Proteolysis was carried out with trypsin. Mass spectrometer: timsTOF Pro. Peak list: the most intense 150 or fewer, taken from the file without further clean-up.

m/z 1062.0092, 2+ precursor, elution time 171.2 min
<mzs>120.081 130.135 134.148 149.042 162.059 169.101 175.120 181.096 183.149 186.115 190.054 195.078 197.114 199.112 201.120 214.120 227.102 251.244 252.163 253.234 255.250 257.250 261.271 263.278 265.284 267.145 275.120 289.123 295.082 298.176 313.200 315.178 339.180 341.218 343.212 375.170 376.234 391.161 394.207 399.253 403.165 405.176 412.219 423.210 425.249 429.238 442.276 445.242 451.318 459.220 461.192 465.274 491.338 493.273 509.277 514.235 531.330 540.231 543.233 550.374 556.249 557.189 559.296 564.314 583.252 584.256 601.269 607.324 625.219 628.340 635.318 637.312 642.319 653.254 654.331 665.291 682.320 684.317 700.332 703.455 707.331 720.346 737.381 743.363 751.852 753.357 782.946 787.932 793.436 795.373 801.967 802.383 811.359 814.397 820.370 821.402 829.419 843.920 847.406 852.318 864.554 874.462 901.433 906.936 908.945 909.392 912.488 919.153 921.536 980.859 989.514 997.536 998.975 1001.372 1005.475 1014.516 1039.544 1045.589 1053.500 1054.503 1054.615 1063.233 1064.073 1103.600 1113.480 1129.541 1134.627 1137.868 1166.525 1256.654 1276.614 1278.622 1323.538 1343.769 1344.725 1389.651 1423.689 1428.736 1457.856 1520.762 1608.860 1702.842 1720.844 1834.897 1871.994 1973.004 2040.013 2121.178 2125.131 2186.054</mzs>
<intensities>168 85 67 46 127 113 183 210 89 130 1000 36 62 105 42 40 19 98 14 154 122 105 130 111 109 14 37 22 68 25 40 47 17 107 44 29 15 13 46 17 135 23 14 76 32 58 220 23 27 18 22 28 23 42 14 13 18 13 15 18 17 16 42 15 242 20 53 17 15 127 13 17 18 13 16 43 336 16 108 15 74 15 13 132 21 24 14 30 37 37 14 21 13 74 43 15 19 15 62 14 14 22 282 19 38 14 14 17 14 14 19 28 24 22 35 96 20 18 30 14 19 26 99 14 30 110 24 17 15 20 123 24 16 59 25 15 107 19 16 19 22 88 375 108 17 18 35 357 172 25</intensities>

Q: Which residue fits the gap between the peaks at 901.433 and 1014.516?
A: Peak-to-peak difference 113.083; matches leucine or isoleucine (L/I), residue mass 113.084.

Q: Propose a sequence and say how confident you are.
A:
* [Acetyl]-M[Oxidation]VNPTVFFDISADGEPLGR | 99%

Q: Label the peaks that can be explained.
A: {"190.054": "b1+", "1720.844": "y16+", "682.320": "b6-H2O+", "901.433": "y9+", "583.252": "b5-H2O+", "442.276": "y4+", "175.120": "y1+", "120.081": "imm F", "403.165": "b3+", "743.363": "y7+", "628.340": "y6+", "162.059": "a1+", "1276.614": "y12+", "1129.541": "y11+", "700.332": "b6+", "1834.897": "y17+", "1423.689": "y13+", "1014.516": "y10+", "1702.842": "y16-H2O+", "130.135": "tag reporter", "814.397": "y8+", "134.148": "tag reporter", "847.406": "b7+", "601.269": "b5+", "214.120": "internal VN", "908.945": "y17-H2O++", "425.249": "y4-NH3+", "1053.500": "parent-NH3++", "375.170": "a3+", "298.176": "internal PTV", "753.357": "y14-NH3++", "445.242": "internal PTVF", "289.123": "b2+", "584.256": "b5-H2O+ isotope", "227.102": "internal EP", "412.219": "internal VNPT"}

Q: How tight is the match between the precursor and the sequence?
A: Calculation gives m/z 1062.0093, hence an error of -0.1 ppm.

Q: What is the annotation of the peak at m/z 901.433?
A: m/z 901.433: y9+, the last 9 residues (SADGEPLGR), charge 1+.

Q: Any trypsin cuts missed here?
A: Count: 0.

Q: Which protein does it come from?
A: Peptidyl-prolyl cis-trans isomerase A (PPIA, P14851), residues 1 to 19 (shared; other genes: 1).